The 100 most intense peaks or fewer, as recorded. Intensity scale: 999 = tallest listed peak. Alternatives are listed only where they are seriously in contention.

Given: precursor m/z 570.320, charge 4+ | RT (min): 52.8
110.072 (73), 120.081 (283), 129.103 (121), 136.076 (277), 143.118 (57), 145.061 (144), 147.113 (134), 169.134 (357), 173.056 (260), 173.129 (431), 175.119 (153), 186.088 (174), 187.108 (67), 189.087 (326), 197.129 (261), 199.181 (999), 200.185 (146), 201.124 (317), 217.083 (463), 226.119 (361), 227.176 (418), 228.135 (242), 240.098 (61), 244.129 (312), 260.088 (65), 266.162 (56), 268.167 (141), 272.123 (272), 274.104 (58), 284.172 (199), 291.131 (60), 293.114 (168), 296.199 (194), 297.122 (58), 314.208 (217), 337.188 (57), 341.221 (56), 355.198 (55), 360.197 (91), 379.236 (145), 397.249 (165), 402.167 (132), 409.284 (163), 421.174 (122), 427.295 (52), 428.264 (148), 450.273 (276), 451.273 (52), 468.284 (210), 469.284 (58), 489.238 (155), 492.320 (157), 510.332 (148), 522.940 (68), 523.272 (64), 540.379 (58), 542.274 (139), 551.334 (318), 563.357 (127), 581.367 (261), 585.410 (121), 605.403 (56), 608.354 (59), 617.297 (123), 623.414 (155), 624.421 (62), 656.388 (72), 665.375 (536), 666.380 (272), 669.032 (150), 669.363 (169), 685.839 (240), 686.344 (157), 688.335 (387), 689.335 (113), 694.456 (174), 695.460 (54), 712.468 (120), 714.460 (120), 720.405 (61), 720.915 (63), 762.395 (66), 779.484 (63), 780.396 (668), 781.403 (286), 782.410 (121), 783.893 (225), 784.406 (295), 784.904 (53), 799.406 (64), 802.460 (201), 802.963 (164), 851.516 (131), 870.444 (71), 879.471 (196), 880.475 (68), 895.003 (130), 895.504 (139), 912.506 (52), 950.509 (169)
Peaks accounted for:
- 110.072: immonium H
- 129.103: y1-H2O+
- 136.076: immonium Y
- 147.113: y1+
- 199.181: a2+
- 200.185: a2+ isotope
- 227.176: b2+
- 266.162: y2-H2O+
- 268.167: int APV
- 272.123: int VDG
- 284.172: y2+
- 296.199: b3-H2O+
- 314.208: b3+
- 360.197: y11+++
- 397.249: y3+
- 409.284: b4-H2O+
- 421.174: int YEQ
- 427.295: b4+
- 489.238: int PVYE
- 522.940: y15+++
- 523.272: y15+++ isotope
- 540.379: b5+
- 551.334: y5+
- 608.354: y6+
- 617.297: int PVYEQ
- 623.414: b6-H2O+
- 624.421: b6-H2O+ isotope
- 665.375: y7+
- 666.380: y7+ isotope
- 685.839: y13++
- 686.344: y13++ isotope
- 688.335: int PVYEQA
- 689.335: int PVYEQA isotope
- 694.456: b7-H2O+
- 695.460: b7-H2O+ isotope
- 712.468: b7+
- 762.395: y8-H2O+
- 780.396: y8+
- 781.403: y8+ isotope
- 782.410: y8+ 2nd isotope
- 783.893: y15++
- 879.471: y9+
- 880.475: y9+ isotope
- 950.509: y10+
Top hit: LISLLTAPVYEQAVDGGPGLHK 99%
Monoisotopic mass: 2277.2369 Da | Intensity explained: 50% | Protein match: Cullin-associated NEDD8-dissociated protein 2 (CAND2, O75155) | Organism: Homo sapiens | Precursor neutral mass: 2277.251 Da | Residues the ladder does not order: T6-A7, P8-V9, Y10-E11, P18-G19

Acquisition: The sample comes from Homo sapiens. The peptides come from proteins digested with trypsin. Fragmentation | HCD.